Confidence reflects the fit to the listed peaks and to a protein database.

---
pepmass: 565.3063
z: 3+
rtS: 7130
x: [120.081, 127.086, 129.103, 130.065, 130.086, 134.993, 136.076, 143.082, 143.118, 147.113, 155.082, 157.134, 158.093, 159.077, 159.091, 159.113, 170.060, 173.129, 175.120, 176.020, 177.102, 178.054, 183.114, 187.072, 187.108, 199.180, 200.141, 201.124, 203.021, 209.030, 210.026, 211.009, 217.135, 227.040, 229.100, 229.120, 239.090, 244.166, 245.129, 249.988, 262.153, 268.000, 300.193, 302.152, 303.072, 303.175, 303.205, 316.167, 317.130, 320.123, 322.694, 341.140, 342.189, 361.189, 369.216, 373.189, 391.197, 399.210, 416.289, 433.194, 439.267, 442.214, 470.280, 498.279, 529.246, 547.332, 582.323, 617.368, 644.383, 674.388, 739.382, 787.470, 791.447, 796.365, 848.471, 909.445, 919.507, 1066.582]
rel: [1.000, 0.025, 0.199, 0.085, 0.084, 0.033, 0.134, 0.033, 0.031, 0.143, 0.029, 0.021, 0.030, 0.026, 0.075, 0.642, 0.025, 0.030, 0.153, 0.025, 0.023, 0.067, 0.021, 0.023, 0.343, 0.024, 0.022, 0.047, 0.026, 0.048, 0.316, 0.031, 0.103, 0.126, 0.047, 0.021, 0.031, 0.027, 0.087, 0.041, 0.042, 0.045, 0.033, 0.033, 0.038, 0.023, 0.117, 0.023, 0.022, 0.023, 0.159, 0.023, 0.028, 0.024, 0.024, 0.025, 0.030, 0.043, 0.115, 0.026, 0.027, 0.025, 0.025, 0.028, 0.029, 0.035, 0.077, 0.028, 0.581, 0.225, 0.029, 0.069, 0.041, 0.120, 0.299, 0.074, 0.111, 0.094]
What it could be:
#1 SVLSSGPFAGFPMIGVK, 99%
Formula: C79H124N18O21S | Calculated mass: 1692.8909 Da | Precursor mass error: +3.6 ppm | Explained intensity: 66% | Observed mass: 1692.897 Da | Residues the ladder does not order: S1-V2, S4-G6, G15-V16
Fragment ions:
  120.08 immonium F
  127.09 GP-CO internal
  129.10 y1-H2O
  130.09 y1-NH3
  147.11 y1
  155.08 GP internal
  159.11 a2
  173.13 LS-CO internal
  183.11 LS-H2O internal
  187.11 b2
  201.12 LS internal
  217.14 PF-CO internal
  229.10 PM internal
  245.13 PF internal
  300.19 b3
  302.15 GPF internal
  303.21 y3
  316.17 PFA internal
  322.69 y6²⁺
  342.19 PMI internal
  369.22 b4-H2O
  373.19 GPFA internal
  399.21 PMIG internal
  416.29 y4
  433.19 GFPM internal
  498.28 PMIGV internal
  547.33 y5
  582.32 y11²⁺
  644.38 y6
  791.45 y7
  848.47 y8
  919.51 y9
  1066.58 y10

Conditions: Proteolysis was carried out with trypsin. MS instrument: Q Exactive.